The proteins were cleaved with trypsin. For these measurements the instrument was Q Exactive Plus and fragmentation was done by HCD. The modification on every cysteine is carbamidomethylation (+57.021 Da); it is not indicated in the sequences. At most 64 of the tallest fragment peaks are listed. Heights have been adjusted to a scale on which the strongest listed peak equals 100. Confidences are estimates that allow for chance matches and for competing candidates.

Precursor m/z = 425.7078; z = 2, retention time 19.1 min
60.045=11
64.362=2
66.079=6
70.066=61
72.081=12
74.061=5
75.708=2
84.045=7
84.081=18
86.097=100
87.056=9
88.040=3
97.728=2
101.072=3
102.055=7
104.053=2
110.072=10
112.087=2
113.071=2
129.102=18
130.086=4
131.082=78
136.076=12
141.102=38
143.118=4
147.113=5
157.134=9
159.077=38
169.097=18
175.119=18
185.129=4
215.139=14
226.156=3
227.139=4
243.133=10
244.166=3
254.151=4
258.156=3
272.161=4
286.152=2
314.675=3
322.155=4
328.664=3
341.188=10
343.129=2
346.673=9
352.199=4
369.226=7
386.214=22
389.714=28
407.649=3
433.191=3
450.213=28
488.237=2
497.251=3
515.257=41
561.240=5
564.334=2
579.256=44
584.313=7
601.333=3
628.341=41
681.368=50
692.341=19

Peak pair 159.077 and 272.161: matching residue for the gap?
Subtraction gives 113.084, which matches the residue mass of leucine or isoleucine (L/I) (113.084).

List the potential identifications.
SALEQM(+15.99)R (confidence 99%)

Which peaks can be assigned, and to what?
{"a1": 60.05, "E-H2O immonium": 84.05, "L/I immonium": 86.10, "Q immonium": 101.07, "E immonium": 102.06, "M immonium": 104.05, "R-NH3 immonium": 112.09, "a2": 131.08, "internal AL-CO": 157.13, "b2": 159.08, "y1": 175.12, "internal AL": 185.13, "internal LE-CO": 215.14, "internal LE": 243.13, "a3": 244.17, "b3-H2O": 254.15, "y2-CH4SO": 258.16, "b3": 272.16, "y5-CH4SO 2+": 314.68, "y2": 322.16, "y5 2+": 346.67, "y3-CH4SO": 386.21, "y3-NH3": 433.19, "y3": 450.21, "y4-CH4SO": 515.26, "y4-H2O": 561.24, "y4": 579.26, "y5-CH4SO": 628.34, "y5": 692.34}

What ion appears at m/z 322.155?
m/z 322.155 is y2: the last 2 residues (MR), charge 1+.